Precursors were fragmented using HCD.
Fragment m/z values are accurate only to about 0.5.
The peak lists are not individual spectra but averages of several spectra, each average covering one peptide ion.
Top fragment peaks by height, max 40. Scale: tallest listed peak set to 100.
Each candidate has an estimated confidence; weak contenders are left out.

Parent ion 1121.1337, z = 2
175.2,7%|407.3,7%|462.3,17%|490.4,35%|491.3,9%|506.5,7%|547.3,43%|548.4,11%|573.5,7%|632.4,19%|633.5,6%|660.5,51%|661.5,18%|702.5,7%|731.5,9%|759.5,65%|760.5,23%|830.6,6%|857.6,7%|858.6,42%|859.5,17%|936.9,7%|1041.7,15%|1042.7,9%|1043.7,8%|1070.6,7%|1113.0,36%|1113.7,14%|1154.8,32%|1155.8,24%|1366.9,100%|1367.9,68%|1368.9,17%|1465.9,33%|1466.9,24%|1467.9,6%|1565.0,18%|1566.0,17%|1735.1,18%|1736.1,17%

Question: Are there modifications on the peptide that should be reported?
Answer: Negative.

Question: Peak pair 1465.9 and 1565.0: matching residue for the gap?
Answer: The match is valine (V): gap 99.1, residue mass 99.1.

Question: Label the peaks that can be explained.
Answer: 175.2 (y(1)); 573.5 (y(5)); 702.5 (y(6)); 1041.7 (y(9)); 1154.8 (y(10)); 1366.9 (y(12)); 1465.9 (y(13)); 1565.0 (y(14)); 1735.1 (y(16)); 936.9 (y(17) 2+); 830.6 (y(15)-H2O 2+); 490.4 (b(5)-NH3); 547.3 (b(6)-NH3); 660.5 (b(7)-NH3); 759.5 (b(8)-NH3); 857.6 (b(9)-H2O); 858.6 (b(9)-NH3); 1070.6 (b(11)-NH3); 491.3 (b(5)-NH3 isotope); 548.4 (b(6)-NH3 isotope); 661.5 (b(7)-NH3 isotope); 760.5 (b(8)-NH3 isotope); 859.5 (b(9)-NH3 isotope); 1042.7 (y(9) isotope); 1155.8 (y(10) isotope); 1367.9 (y(12) isotope); 1466.9 (y(13) isotope); 1566.0 (y(14) isotope); 1736.1 (y(16) isotope)

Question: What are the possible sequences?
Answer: QAGIHGLVVPDLPLEETALLR (prob. 0.99)

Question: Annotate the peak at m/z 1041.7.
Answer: Ion: y(9). m/z: 1041.7. Corresponds to the last 9 residues (PLEETALLR), charge 1+.